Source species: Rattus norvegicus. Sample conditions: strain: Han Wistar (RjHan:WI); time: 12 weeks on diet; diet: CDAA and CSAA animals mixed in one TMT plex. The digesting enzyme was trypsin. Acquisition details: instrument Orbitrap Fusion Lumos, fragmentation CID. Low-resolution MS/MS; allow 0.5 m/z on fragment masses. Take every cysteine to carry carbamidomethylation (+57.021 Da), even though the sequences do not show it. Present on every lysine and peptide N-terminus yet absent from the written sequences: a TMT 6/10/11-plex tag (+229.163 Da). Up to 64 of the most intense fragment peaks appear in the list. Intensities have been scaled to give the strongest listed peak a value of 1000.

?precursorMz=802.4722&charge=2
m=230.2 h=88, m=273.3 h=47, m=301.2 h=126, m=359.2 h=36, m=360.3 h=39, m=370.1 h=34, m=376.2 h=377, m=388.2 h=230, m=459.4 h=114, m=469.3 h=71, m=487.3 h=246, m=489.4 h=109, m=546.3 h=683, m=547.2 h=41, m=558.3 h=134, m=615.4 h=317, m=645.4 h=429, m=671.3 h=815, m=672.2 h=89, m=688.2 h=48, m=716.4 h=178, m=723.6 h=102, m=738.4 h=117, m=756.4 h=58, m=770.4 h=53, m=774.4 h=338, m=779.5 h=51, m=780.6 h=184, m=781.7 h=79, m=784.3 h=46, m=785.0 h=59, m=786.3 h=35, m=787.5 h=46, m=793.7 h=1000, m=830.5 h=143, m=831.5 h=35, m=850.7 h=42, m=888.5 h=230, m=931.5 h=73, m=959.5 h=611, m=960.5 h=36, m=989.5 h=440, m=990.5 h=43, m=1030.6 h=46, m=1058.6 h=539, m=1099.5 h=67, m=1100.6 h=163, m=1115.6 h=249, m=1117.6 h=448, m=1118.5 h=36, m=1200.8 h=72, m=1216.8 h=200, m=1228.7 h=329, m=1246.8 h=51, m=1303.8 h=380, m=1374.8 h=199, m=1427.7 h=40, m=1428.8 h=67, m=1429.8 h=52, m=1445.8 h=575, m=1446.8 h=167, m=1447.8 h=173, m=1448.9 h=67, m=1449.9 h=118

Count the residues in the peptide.
Length: 11 residues.

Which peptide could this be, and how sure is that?
ASVQTNEVGLK
Certainty: 99%
Could also be: nothing close

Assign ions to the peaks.
376.2 y1 | 489.4 y2 | 546.3 y3 | 645.4 y4 | 774.4 y5 | 888.5 y6 | 989.5 y7 | 1117.6 y8 | 1216.8 y9 | 1303.8 y10 | 301.2 b1 | 388.2 b2 | 487.3 b3 | 615.4 b4 | 716.4 b5 | 830.5 b6 | 959.5 b7 | 1058.6 b8 | 1115.6 b9 | 1228.7 b10 | 359.2 y1-17 | 756.4 y5-18 | 1099.5 y8-18 | 1100.6 y8-17 | 370.1 b2-18 | 469.3 b3-18 | 273.3 a1 | 360.3 a2 | 459.4 a3 | 931.5 a7 | 1030.6 a8 | 793.7 precursor-18^2 | 547.2 y3 isotope | 831.5 b6 isotope | 960.5 b7 isotope | 990.5 y7 isotope | 1118.5 y8 isotope

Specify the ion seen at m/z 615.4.
The signal at m/z 615.4 corresponds to b4, namely the first 4 residues (ASVQ), charge 1+.

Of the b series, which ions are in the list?
b1, b2, b3, b4, b5, b6, b7, b8, b9 and b10.

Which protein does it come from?
Carbamoyl-phosphate synthase [ammonia], mitochondrial (Cps1, P07756), residues 467 to 477.